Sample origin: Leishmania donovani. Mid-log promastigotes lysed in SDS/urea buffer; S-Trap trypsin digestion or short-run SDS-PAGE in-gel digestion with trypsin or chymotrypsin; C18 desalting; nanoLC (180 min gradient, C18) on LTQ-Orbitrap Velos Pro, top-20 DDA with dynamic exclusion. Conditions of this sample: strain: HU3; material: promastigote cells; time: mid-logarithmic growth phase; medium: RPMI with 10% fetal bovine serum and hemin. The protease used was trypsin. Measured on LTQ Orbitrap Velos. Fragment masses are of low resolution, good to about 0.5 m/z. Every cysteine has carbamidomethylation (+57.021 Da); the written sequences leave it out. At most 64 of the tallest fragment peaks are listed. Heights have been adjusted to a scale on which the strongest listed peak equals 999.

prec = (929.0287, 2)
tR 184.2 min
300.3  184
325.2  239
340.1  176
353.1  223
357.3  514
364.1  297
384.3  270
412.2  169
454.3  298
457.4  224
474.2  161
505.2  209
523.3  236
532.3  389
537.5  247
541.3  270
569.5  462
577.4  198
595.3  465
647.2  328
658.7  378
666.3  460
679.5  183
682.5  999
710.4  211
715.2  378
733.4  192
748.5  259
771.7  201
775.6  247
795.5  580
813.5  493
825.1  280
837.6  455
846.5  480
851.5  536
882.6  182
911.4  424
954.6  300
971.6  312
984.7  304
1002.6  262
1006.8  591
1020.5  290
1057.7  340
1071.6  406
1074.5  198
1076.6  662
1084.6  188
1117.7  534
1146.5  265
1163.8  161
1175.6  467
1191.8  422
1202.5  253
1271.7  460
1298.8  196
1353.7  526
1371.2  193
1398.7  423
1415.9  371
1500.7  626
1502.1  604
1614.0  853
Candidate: EQLAVAEYAEALLVIPK (90%)
Elemental formula: C86H141N19O26 | Calculated mass: 1856.0295 Da | Precursor mass error: +7.2 ppm | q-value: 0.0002 | Species: Leishmania donovani | Order taken from the database: E1-A4, A6-A9, E10-A11, L13-V14, P16-K17
Ion assignments:
m/z 357.3: y3+
m/z 569.5: y5+
m/z 682.5: y6+
m/z 882.6: y8+
m/z 1415.9: y13+
m/z 541.3: b5+
m/z 1175.6: b11+
m/z 1500.7: b14+
m/z 1614.0: b15+
m/z 1298.8: y12-H2O+
m/z 353.1: b3-H2O+
m/z 523.3: b5-H2O+
m/z 595.3: b6-NH3+
m/z 1271.7: b12-NH3+